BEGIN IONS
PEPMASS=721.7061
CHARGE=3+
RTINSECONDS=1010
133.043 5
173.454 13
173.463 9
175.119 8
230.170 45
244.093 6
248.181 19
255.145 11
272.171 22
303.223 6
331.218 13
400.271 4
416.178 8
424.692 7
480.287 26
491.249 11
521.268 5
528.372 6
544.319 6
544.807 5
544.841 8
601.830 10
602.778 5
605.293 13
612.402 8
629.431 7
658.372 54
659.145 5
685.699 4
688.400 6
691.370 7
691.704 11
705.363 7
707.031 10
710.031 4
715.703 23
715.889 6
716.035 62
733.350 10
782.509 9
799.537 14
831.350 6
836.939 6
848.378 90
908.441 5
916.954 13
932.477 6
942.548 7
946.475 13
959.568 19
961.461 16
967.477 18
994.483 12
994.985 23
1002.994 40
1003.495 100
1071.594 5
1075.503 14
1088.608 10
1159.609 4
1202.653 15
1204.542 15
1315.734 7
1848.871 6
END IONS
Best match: [+229.1629]-TC[+57.0215]NQDLNEC[+57.0215]GLK[+229.1629]PR
Assignment confidence: 99%
Alternatives: -
Modifications: a TMT 6/10/11-plex tag on the N-terminus, carbamidomethylation on C2, carbamidomethylation on C9 and a TMT 6/10/11-plex tag on K12; Chemical formula: C83[13C]8H153N25[15N]2O29S2; Calculated monoisotopic mass: 2162.0978 Da; Precursor mass error: -0.6 ppm; Intensity explained: 64%; Protein's organism: Homo sapiens; Stretches of unproven order: G10-L11
Ions assigned: 848.38 b5; 716.04 p-17^3; 658.37 y9^2; 230.17 whole tag; 480.29 y6^2; 715.70 p-18^3; 272.17 y2; 959.57 y6; 961.46 b6; 1202.65 y8; 1204.54 b8; 1075.50 b7; 799.54 y5; 331.22 b1; 946.48 b12^2; 605.29 b3; 916.95 y13^2; 255.15 y2-17; 491.25 b2; 1088.61 y7; 733.35 b4; 601.83 y8^2; 782.51 y5-17; 612.40 y3-17; 175.12 y1; 629.43 y3; 1315.73 y9; 942.55 y6-17; 831.35 b5-17; 688.40 C[+57.0215]GLK[+229.1629] internal; 836.94 y12^2; 303.22 a1; 528.37 GLK[+229.1629] internal; 244.09 QD internal; 715.89 y10^2; 544.81 y7^2; 133.04 immonium C(cam); 908.44 y13-17^2; 400.27 y5^2

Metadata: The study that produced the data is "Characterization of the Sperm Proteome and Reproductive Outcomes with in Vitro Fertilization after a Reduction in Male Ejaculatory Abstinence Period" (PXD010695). This sample is of Homo sapiens origin. Sperm proteins digested with trypsin; label-free LC-MS/MS proteomics and analysis of lysine modifications (trimethyl, butyryl, propionyl, malonyl). Digestion of the proteins employed trypsin. The mass spectrometer used was Orbitrap Fusion, with HCD as the fragmentation method.